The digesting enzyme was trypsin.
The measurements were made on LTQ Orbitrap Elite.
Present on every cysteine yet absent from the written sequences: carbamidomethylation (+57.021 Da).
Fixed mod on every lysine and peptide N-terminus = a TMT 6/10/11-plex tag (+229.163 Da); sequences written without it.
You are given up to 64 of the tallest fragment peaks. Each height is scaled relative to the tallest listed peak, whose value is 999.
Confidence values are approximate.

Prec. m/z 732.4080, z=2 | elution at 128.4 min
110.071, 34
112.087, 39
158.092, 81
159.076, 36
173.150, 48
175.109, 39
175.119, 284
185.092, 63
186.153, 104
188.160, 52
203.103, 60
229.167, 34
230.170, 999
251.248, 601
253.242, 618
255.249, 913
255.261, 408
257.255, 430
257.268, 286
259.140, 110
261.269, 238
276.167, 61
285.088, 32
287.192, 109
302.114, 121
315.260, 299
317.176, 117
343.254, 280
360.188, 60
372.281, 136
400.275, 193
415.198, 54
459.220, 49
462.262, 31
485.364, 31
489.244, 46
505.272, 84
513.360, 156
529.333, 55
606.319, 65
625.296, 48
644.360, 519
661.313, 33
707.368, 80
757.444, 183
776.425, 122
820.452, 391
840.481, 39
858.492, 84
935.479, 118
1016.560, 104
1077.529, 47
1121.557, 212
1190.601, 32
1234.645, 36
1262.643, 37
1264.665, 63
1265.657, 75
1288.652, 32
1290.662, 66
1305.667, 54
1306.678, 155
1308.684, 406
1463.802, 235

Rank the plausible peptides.
1. LWDLTTGATTR (confidence 0.99)

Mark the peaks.
112.087 imm R-17 | 158.092 y1-17 | 175.119 y1 | 230.170 whole tag | 259.140 y2-17 | 276.167 y2 | 315.260 a1 | 343.254 b1 | 360.188 y3-17 | 415.198 int. WDL | 505.272 y5 | 529.333 b2 | 606.319 y6 | 644.360 b3 | 707.368 y7 | 757.444 b4 | 820.452 y8 | 840.481 b5-18 | 858.492 b5 | 935.479 y9 | 1016.560 b7 | 1121.557 y10 | 1463.802 precursor